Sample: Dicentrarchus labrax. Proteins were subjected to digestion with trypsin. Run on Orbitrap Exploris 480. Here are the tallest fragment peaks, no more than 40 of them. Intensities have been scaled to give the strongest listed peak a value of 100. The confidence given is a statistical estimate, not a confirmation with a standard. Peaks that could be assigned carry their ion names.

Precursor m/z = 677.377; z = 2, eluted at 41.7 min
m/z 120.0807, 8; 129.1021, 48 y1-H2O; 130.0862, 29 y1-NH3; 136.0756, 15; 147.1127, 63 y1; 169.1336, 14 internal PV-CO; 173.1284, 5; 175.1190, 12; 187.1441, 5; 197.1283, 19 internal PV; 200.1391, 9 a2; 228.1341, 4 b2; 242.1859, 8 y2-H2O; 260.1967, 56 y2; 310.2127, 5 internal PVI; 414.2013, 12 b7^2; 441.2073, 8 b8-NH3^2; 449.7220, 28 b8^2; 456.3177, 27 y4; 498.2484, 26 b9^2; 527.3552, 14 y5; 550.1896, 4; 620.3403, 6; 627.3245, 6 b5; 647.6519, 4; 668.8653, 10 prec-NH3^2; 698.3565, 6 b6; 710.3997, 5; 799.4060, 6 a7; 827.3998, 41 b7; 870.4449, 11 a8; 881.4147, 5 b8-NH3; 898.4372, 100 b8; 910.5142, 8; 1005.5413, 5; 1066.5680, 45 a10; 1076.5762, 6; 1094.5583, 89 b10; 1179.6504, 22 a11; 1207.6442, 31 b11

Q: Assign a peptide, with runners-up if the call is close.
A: NIRNEAEAPVIK
Confidence: high, 99%